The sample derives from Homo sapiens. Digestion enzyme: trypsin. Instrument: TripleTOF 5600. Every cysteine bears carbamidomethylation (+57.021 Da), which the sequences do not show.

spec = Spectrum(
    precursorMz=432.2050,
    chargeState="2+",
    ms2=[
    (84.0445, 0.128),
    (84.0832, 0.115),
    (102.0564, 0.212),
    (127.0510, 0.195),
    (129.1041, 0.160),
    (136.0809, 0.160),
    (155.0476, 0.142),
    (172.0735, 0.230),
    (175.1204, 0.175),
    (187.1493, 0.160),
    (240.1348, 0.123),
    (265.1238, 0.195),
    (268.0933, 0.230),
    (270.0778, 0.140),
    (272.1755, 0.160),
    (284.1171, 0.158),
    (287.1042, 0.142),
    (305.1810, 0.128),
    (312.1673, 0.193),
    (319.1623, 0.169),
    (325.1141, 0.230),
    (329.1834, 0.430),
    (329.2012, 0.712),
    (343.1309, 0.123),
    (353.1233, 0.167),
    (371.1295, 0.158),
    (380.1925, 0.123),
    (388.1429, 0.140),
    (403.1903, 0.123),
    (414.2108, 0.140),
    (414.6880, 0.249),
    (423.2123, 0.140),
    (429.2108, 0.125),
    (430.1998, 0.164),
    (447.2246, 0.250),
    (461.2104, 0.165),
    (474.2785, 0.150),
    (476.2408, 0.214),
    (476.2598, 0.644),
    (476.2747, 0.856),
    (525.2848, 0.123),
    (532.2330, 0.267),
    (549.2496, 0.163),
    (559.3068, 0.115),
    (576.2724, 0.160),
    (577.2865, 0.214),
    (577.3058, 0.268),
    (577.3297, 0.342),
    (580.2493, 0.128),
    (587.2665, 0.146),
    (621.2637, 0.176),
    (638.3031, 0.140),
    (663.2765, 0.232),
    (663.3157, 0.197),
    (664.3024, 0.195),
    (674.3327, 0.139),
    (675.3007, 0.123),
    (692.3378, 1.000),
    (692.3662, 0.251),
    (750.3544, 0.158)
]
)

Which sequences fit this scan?
GNDTFGPR [very likely, 95%]

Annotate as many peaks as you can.
155.0476 b2-NH3+; 172.0735 b2+; 175.1204 y1+; 270.0778 b3-NH3+; 272.1755 y2+; 287.1042 b3+; 312.1673 y3-NH3+; 329.2012 y3+; 388.1429 b4+; 476.2598 y4+; 559.3068 y5-H2O+; 577.3058 y5+; 674.3327 y6-H2O+; 675.3007 y6-NH3+; 692.3378 y6+

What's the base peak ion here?
The identity of the m/z 692.3378 peak is y6+: the last 6 residues (DTFGPR), charge 1+.

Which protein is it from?
A-kinase anchor protein 8-like (AKAP8L, Q9ULX6), residues 172 to 179.

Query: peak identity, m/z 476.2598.
m/z 476.2598 is assigned as y4+, that is, the last 4 residues (FGPR), charge 1+.

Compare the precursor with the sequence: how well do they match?
The calculated m/z comes out at 432.2039, for an error of +2.4 ppm.